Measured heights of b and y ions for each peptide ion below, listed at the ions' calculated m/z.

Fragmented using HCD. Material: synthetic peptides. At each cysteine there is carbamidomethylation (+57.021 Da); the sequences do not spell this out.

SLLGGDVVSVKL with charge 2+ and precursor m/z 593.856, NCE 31
• 986.588  661 = y10
• 873.504  999 = y9
• 816.483  234 = y8
• 759.461  54 = y7
• 644.434  80 = y6
• 642.346  30 = b7
• 545.366  116 = y5
• 493.798  64 = y10^2
• 446.297  220 = y4
• 371.229  28 = b4
• 359.265  37 = y3
• 314.207  82 = b3
• 260.197  249 = y2
• 201.123  708 = b2
• 132.102  86 = y1

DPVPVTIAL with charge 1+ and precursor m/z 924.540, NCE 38
• 613.392  68 = y6
• 609.324  42 = b6
• 508.277  166 = b5
• 417.271  40 = y4
• 409.208  488 = b4
• 316.223  30 = y3
• 312.155  905 = b3
• 213.087  999 = b2
• 203.139  287 = y2
• 132.102  45 = y1

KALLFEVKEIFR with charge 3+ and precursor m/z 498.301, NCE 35
• 1180.672  60 = y9
• 1067.588  236 = y8
• 920.520  223 = y7
• 801.487  53 = b7
• 791.477  282 = y6
• 702.419  146 = b6
• 692.409  624 = y5
• 682.900  433 = y11^2
• 647.382  288 = y10^2
• 590.840  326 = y9^2
• 586.358  8 = b10^2
• 573.376  97 = b5
• 564.314  999 = y4
• 534.298  421 = y8^2
• 529.816  17 = b9^2
• 460.764  52 = y7^2
• 435.271  358 = y3
• 426.307  101 = b4
• 396.242  213 = y6^2
• 351.713  6 = b6^2
• 346.708  228 = y5^2
• 322.187  181 = y2
• 313.223  65 = b3
• 218.139  6 = y3^2
• 200.139  53 = b2
• 175.119  255 = y1

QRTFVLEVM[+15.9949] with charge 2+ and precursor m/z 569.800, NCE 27
• 973.547  618 = b8
• 874.478  999 = b7
• 745.436  361 = b6
• 632.352  268 = b5
• 606.317  10 = y5
• 533.283  36 = b4
• 507.248  76 = y4
• 487.277  38 = b8^2
• 437.743  144 = b7^2
• 394.164  55 = y3
• 386.215  6 = b3
• 373.221  32 = b6^2
• 316.679  9 = b5^2
• 285.167  26 = b2
• 265.122  584 = y2
• 166.053  904 = y1

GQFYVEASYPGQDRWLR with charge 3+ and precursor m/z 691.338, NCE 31
• 1027.543  17 = y8
• 943.963  741 = y15^2
• 870.429  832 = y14^2
• 788.897  916 = y13^2
• 739.363  999 = y12^2
• 674.841  547 = y11^2
• 639.323  256 = y10^2
• 630.383  128 = y4
• 595.807  76 = y9^2
• 514.275  116 = y8^2
• 496.219  34 = b4
• 474.282  32 = y3
• 333.156  234 = b3
• 315.695  18 = y4^2
• 186.087  650 = b2
• 175.119  110 = y1

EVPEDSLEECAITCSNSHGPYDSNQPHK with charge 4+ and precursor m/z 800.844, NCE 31
• 1366.613  60 = y12
• 1216.005  98 = y21^2
• 1142.522  244 = y10
• 1086.963  157 = y19^2
• 1085.501  151 = y9
• 1006.948  231 = y18^2
• 991.419  129 = y26^3
• 971.429  443 = y17^2
• 914.887  999 = y16^2
• 899.399  71 = b8
• 864.363  445 = y15^2
• 825.385  71 = y7
• 784.348  235 = y14^2
• 770.357  54 = b7
• 740.832  50 = y13^2
• 710.358  175 = y6
• 640.294  108 = y11^2
• 610.260  76 = y16^3
• 543.254  72 = y9^2
• 381.224  315 = y3
• 229.118  172 = b2
• 147.113  54 = y1

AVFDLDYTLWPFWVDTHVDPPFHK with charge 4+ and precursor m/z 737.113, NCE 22
• 1224.594  36 = b10
• 1061.531  50 = y17^2
• 1038.514  162 = b9
• 1011.007  61 = y16^2
• 954.465  279 = y15^2
• 925.780  72 = y22^3
• 925.430  93 = b8
• 861.425  999 = y14^2
• 838.414  29 = y20^3
• 824.383  22 = b7
• 812.899  71 = y13^2
• 740.373  52 = y6
• 739.365  111 = y12^2
• 646.325  46 = y11^2
• 636.646  225 = y15^3
• 625.346  195 = y5
• 574.619  511 = y14^3
• 539.277  31 = y9^2
• 433.208  21 = b4
• 318.181  20 = b3
• 171.113  140 = b2

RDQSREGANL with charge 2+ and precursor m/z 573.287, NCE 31
• 989.465  440 = y9
• 874.438  978 = y8
• 746.379  253 = y7
• 507.739  999 = b9^2
• 487.226  246 = b4
• 450.718  247 = b8^2
• 386.688  277 = b6^2
• 322.167  199 = b5^2
• 272.135  950 = b2
• 246.145  460 = y2
• 132.102  149 = y1